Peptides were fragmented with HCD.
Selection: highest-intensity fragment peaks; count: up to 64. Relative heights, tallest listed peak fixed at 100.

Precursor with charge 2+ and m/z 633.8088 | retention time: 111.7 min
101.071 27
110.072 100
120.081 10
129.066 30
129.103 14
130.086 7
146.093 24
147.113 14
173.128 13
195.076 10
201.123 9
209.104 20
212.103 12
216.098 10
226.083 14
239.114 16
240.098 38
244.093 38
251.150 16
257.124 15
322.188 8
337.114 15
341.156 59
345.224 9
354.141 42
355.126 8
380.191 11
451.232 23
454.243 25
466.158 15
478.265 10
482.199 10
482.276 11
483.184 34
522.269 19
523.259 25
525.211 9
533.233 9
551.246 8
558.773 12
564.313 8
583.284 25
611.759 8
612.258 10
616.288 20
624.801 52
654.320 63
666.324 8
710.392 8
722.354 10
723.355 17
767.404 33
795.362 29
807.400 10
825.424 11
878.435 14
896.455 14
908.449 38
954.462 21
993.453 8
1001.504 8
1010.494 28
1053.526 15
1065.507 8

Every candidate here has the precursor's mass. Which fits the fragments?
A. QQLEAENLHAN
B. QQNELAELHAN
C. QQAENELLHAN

QQNELAELHAN, labeled B.

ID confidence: almost certain
Peak annotations: y3 (341.156), y4 (454.243), y5 (583.284), y6 (654.320), y7 (767.404), y8 (896.455), y9 (1010.494), b2 (257.124), y8-H2O (878.435), y9-NH3 (993.453), b2-H2O (239.114), b2-NH3 (240.098), b3-NH3 (354.141), b4-H2O (482.199), b4-NH3 (483.184), b6-H2O (666.324), b7-H2O (795.362), b8-H2O (908.449), b9-H2O²⁺ (523.259), b10-H2O²⁺ (558.773), a1 (101.071), p-H2O²⁺ (624.801), internal HA (209.104), internal NE-CO (216.098), internal NE-H2O (226.083), internal NE (244.093), internal LH (251.150), internal LHA (322.188), internal ELH (380.191), internal AELH (451.232), immonium H (110.072)